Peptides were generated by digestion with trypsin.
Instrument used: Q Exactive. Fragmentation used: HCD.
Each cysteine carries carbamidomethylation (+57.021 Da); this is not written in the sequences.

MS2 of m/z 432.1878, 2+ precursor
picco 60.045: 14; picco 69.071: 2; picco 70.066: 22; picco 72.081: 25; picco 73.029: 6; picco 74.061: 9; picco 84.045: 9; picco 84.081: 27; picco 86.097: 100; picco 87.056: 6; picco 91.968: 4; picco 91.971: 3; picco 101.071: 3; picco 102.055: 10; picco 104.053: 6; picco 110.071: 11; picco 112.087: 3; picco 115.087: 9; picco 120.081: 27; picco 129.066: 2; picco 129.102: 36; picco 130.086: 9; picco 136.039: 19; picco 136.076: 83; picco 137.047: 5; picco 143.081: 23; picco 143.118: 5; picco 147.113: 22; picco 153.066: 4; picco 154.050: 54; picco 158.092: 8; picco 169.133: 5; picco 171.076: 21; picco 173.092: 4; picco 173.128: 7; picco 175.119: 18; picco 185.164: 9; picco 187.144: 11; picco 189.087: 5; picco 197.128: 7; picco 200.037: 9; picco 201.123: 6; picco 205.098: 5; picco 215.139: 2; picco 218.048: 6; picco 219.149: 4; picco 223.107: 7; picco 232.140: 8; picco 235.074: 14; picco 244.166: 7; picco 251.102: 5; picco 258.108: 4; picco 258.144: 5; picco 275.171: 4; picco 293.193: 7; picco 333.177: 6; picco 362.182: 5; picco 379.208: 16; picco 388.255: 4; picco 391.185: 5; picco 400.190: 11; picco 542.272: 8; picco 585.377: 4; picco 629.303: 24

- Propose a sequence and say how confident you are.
    SM[Oxidation]SYFGR (prob. 0.90)

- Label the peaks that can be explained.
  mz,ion
60.045,a1
104.053,M immonium
112.087,R-17 immonium
120.081,F immonium
136.076,Y immonium
158.092,y1-17
171.076,b2-64
175.119,y1
232.140,y2
235.074,b2
258.108,b3-64
362.182,y3-17
379.208,y3
400.190,precursor-64(2+)
542.272,y4
629.303,y5

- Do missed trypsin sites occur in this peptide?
  Zero.

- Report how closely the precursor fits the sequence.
  The mass error is -3.8 ppm, as the calculated m/z is 432.1894.

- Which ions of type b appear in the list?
  b2.

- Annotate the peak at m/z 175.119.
  At m/z 175.119: y1, corresponding to the last residue (R), charge 1+.